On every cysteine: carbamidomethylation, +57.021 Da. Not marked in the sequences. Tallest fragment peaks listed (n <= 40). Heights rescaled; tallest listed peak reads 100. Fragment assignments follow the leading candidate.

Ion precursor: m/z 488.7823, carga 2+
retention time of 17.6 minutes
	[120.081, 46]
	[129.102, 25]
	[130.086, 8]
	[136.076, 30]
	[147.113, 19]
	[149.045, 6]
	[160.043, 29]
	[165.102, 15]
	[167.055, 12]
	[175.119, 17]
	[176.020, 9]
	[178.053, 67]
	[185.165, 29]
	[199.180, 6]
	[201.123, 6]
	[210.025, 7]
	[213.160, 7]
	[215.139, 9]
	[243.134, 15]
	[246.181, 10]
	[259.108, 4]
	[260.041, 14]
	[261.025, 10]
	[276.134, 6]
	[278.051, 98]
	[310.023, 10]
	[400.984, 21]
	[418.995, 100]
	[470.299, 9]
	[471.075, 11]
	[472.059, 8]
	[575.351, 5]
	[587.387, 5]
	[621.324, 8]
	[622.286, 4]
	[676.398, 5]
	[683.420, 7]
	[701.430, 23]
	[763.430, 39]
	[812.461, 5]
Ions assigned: 120.081 is imm. F | 129.102 is y1-18 | 701.430 is y6 | 147.113 is y1 | 470.299 is y4-18 | 130.086 is y1-17 | 683.420 is y6-18 | 276.134 is b2 | 587.387 is y5 | 259.108 is b2-17
Putative peptide: QFNVEVLK (70%)
Neutral mass: 975.550 Da

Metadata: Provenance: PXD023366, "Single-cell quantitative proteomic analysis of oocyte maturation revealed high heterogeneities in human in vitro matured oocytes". Sample source (organism): Homo sapiens. Sample details: material: oocyte (single cell); time: germinal vesicle stage; treatment: none (immature). enzyme=trypsin. Spectra from Q Exactive HF, fragmentation method HCD.